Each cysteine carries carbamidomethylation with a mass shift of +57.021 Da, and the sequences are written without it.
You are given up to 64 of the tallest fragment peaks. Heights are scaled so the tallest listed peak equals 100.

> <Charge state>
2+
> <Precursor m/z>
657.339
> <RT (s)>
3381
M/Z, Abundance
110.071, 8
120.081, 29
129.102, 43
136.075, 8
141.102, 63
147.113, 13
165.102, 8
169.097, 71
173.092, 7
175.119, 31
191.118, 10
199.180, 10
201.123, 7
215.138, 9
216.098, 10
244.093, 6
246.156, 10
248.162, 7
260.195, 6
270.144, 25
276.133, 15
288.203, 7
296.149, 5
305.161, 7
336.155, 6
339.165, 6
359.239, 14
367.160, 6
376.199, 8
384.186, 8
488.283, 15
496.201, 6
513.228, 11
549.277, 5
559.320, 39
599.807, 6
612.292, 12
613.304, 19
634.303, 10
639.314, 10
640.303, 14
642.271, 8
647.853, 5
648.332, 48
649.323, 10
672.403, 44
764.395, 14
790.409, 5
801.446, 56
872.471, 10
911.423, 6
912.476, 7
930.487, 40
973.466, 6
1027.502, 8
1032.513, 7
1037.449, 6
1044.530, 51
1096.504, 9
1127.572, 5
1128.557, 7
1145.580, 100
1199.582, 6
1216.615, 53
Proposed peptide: PATNEELAEIAR [confident, 99%]
Formula: C55H92N16O21 | Bonds covered: 11 of 11 | Neutral mass: 1312.663 Da | Stretches of unproven order: none
Explained peaks: 1145.580 -> y10, 169.097 -> b2, 141.102 -> a2, 801.446 -> y7, 1216.615 -> y11, 1044.530 -> y9, 648.332 -> p-18^2, 672.403 -> y6, 930.487 -> y8, 559.320 -> y5, 175.119 -> y1, 270.144 -> b3, 488.283 -> y4, 359.239 -> y3, 513.228 -> b5, 246.156 -> y2, 216.098 -> internal-TN, 384.186 -> b4, 642.271 -> b6, 1027.502 -> y9-17, 912.476 -> y8-18, 173.092 -> internal-AT, 1128.557 -> y10-17, 367.160 -> b4-17, 244.093 -> internal-NE, 1199.582 -> y11-17, 599.807 -> y11-18^2, 496.201 -> b5-17, 1127.572 -> y10-18

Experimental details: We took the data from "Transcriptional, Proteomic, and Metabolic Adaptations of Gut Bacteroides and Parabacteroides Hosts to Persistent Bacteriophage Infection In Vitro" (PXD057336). Protease: trypsin. The measurements used Orbitrap Exploris 480 as the mass spectrometer and HCD for fragmentation.